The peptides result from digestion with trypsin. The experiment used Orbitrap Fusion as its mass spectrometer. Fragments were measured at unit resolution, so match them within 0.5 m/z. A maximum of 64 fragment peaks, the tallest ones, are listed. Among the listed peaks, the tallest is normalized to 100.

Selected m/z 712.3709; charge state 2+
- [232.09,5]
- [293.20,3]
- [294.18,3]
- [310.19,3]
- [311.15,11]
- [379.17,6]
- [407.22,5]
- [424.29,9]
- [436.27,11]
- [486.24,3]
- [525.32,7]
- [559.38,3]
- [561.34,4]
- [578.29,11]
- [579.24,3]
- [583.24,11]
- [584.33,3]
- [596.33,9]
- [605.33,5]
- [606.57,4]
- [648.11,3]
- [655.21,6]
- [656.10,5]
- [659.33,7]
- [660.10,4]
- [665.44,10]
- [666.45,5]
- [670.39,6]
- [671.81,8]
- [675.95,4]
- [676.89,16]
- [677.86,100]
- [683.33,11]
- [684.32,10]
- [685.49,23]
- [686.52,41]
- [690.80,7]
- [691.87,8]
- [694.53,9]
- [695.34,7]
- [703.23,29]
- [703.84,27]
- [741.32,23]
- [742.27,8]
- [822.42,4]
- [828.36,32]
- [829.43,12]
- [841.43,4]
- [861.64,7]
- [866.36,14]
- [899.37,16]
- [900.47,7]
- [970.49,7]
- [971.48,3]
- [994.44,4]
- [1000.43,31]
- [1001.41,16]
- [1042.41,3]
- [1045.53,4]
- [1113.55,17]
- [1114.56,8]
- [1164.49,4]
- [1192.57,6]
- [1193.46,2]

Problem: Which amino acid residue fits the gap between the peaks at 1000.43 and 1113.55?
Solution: Observed 113.12, residue mass 113.08, matched to leucine or isoleucine (L/I).

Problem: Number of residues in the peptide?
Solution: The peptide has 14 residues.

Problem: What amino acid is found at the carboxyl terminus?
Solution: R, that is, arginine.

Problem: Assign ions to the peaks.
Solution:
mz,ion
232.09,y2 +GR
379.17,y3 +F
436.27,y4 +G
583.24,y5 +F
684.32,y6 +T
741.32,y7 +G
828.36,y8 +S
899.37,y9 +A
1000.43,y10 +T
1113.55,y11 +L
311.15,b3 +NPV
424.29,b4 +L
525.32,b5 +T
596.33,b6 +A
683.33,b7 +S
841.43,b9 +GT
1045.53,b11 +FG
1192.57,b12 +F
293.20,b3-H2O
294.18,b3-NH3
407.22,b4-NH3
578.29,b6-H2O
665.44,b7-H2O
970.49,b10-H2O
703.23,p-H2O++
584.33,y5 13C
666.45,b7-H2O 13C
742.27,y7 13C
829.43,y8 13C
900.47,y9 13C
1001.41,y10 13C
1114.56,y11 13C
1193.46,b12 13C

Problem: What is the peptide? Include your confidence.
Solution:
* NPVLTASGTFGFGR, high, 99%

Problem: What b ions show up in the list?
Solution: b3, b4, b5, b6, b7, b9, b11 and b12.